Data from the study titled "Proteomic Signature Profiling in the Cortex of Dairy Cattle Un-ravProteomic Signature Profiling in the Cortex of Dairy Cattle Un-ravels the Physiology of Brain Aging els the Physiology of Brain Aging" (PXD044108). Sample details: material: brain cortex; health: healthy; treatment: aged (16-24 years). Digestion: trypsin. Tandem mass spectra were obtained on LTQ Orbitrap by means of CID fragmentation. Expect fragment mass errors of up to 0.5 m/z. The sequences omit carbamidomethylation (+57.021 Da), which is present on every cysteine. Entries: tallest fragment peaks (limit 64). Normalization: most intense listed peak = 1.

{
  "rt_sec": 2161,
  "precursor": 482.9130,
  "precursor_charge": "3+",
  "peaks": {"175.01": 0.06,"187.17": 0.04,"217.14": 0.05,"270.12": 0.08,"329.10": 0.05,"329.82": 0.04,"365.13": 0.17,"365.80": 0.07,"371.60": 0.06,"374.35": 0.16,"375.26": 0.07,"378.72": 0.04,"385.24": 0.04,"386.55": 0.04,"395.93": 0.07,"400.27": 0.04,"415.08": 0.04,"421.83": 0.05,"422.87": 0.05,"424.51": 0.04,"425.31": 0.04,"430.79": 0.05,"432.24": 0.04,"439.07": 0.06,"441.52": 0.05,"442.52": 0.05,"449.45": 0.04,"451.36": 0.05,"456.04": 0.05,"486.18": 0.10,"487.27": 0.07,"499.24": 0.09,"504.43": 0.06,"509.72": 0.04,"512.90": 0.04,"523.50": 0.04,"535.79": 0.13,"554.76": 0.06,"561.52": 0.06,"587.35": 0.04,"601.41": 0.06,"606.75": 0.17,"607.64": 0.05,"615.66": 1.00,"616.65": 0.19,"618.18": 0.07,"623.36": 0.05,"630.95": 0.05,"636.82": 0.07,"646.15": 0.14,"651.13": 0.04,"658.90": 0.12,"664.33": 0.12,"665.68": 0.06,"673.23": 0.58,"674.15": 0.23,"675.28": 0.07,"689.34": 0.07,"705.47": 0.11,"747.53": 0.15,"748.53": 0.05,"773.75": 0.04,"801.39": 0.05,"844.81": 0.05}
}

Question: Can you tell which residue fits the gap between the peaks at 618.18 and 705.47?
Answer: A residue mass of 87.03, that of serine (S), matches the observed gap of 87.29.

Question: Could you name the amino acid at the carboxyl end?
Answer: Arginine (R).

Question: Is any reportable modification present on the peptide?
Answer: Negative.

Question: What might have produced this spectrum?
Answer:
- LGGRDSRSGSPMAR (confidence 0.85)

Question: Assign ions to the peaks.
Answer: b(11)++ (535.79), y(7) (705.47), b(5) (499.24), y(6) (618.18), y(1) (175.01)

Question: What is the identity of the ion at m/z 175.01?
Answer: m/z 175.01, ion y(1), the last residue (R), charge 1+.